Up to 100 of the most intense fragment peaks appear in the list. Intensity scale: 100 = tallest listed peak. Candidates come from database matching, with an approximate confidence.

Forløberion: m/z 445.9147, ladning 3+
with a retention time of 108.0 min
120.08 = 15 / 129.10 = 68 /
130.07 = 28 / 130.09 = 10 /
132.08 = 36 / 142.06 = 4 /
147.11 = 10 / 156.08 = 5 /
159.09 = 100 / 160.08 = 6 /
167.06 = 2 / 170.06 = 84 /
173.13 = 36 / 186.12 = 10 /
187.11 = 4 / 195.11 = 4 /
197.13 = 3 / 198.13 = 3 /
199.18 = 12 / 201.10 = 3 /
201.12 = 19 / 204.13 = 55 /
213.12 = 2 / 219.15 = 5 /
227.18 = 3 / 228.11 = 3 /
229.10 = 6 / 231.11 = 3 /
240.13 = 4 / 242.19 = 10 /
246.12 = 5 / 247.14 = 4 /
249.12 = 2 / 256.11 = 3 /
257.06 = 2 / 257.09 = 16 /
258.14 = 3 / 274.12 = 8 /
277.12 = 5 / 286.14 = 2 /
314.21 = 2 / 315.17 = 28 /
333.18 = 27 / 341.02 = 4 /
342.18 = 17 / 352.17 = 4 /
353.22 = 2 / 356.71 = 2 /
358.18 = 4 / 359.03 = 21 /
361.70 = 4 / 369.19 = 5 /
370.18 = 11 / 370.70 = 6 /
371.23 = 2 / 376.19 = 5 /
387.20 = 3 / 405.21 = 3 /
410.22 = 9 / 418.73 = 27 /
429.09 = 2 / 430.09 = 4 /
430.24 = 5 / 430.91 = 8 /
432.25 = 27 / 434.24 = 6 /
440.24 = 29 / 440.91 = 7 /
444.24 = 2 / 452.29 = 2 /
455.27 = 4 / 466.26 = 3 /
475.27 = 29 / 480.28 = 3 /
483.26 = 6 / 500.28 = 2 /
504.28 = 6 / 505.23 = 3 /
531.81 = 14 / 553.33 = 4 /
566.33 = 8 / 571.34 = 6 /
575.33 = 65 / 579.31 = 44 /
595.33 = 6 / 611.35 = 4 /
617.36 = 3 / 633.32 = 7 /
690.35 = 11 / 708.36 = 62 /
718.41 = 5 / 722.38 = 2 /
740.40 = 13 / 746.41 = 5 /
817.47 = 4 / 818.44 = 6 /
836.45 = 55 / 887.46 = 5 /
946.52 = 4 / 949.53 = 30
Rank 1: WSIIKEFVEGK (0.99)
Mods: none | Molecular formula: C64H98N14O17 | Calculated monoisotopic mass: 1334.7234 Da | Precursor mass error: -0.9 ppm | Share of listed intensity explained: 72% | Species: Enterocloster citroniae | Residues whose order the peaks leave open: none
Matched peaks: imm W 159.09, y1-H2O 129.10, y10^2 575.33, y6 708.36, y2 204.13, y7 836.45, y5 579.31, int SI-CO 173.13, y8 949.53, precursor-NH3^3 440.24, y8^2 475.27, y3-H2O 315.17, y3 333.18, y4 432.25, y7^2 418.73, int SI 201.12, imm F 120.08, y9^2 531.81, b6-NH3 740.40, int II-CO 199.18, y6-H2O 690.35, y2-H2O 186.12, int IK 242.19, y1 147.11, y1-NH3 130.09, y7-NH3^2 410.22, y10-H2O^2 566.33, b2 274.12, b6-NH3^2 370.70, int KEFV 504.28, y7-H2O 818.44, b7-NH3 887.46, b3-H2O 369.19, a2 246.12, int EF 277.12, int EFV 376.19, int FV-CO 219.15, b5-NH3 611.35, y2-NH3 187.11, int FV 247.14, int EFV-H2O 358.18, int KE-H2O 240.13, b3 387.20, b2-H2O 256.11, int KE 258.14, y8-H2O^2 466.26, int KEF 405.21, int EFVE 505.23, int II 227.18, b4 500.28, int EF-CO 249.12, int IKE-H2O 353.22, int IKE 371.23, int VEG 286.14, b7-NH3^2 444.24

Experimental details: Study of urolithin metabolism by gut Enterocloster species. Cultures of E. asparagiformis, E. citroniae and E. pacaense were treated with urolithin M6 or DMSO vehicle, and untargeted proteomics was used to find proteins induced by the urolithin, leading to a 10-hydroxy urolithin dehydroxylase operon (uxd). Recorded for this sample: material: cell lysate; treatment: vehicle (DMSO); time: 4 h. Proteolysis was carried out with trypsin. Instrument of acquisition: Orbitrap Fusion.